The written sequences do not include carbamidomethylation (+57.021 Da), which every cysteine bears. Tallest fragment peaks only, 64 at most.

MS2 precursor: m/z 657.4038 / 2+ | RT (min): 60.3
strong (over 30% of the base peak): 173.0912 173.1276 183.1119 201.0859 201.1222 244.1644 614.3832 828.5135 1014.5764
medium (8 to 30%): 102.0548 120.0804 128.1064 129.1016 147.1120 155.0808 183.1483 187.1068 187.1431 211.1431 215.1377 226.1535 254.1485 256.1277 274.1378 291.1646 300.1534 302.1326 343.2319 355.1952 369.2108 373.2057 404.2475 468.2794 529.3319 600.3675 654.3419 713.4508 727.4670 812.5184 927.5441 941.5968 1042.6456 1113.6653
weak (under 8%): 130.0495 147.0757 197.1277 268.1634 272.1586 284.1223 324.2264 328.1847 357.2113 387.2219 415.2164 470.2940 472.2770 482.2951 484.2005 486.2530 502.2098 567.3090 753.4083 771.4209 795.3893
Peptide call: VTATITIPIIGSK
ID confidence: 0.99
Alternative assignments: none
Calculated mass: 1312.7966 Da; Precursor mass error: -2.7 ppm; Cleavages seen: 9 of 12; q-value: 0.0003; Protein: Uncharacterized protein LOC116303311 (LOC116303311, A0A6P8INS9); Observed mass: 1312.793 Da; Residues the ladder does not order: V1-T2, P8-I9, G11-S12
Fragment assignments: y1+ 147.1120; y3+ 291.1646; y4+ 404.2475; y6+ 614.3832; y7+ 727.4670; y8+ 828.5135; y9+ 941.5968; y10+ 1042.6456; b2+ 201.1222; b3+ 272.1586; b4+ 373.2057; y1-H2O+ 129.1016; y3-NH3+ 274.1378; y4-NH3+ 387.2219; b2-H2O+ 183.1119; b3-H2O+ 254.1485; b4-H2O+ 355.1952; b5-H2O+ 468.2794; a2+ 173.1276; a3+ 244.1644; internal TA-H2O 155.0808; internal TA 173.0912; internal IP-CO 183.1483; internal TI-CO 187.1431; internal TI-H2O 197.1277; internal IP 211.1431; internal TI 215.1377; internal IPI 324.2264

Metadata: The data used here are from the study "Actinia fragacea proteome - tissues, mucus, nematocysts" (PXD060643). The sample is from Actinia fragacea. Sample conditions: extract: SDT buffer protein extract, trypsin digest. The proteins were cleaved with trypsin. Acquisition instrument: Q Exactive HF.